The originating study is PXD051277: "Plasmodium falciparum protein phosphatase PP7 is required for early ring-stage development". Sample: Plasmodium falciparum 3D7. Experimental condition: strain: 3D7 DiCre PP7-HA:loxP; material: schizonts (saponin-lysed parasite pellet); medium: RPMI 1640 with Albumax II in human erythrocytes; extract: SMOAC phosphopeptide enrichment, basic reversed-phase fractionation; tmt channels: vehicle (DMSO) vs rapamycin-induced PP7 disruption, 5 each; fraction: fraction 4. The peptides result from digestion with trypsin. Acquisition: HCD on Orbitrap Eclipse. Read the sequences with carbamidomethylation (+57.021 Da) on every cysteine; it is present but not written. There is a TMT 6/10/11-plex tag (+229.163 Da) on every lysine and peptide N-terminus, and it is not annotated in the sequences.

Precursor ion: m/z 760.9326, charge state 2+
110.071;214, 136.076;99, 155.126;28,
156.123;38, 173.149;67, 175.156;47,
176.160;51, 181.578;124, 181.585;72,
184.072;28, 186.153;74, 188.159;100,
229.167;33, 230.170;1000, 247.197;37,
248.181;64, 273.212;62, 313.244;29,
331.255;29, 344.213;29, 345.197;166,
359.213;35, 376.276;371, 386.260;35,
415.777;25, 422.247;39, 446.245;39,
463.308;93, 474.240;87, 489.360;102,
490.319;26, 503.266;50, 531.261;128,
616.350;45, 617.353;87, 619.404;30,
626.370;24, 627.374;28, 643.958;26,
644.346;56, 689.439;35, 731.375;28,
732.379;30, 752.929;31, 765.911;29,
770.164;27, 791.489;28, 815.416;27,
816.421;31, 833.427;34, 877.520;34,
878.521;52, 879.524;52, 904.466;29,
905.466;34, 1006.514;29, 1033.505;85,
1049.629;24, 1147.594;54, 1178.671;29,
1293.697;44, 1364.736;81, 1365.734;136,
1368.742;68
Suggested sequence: DEGISTAELK
Confidence: 99%
Chemical formula: C60[13C]8H115N13[15N]2O23; Monoisotopic mass: 1519.8499 Da; Precursor error: +0.5 ppm; Share of listed intensity explained: 45%; Bonds covered: 8 of 9; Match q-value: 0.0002; Protein's organism: Plasmodium falciparum
Fragment annotation: cleaved tag = 230.170, b1+ = 345.197, y1+ = 376.276, a2+ = 446.245, b2+ = 474.240, y2+ = 489.360, a3+ = 503.266, b3+ = 531.261, a4+ = 616.350, b4+ = 644.346, y4+ = 689.439, b5+ = 731.375, y6+ = 877.520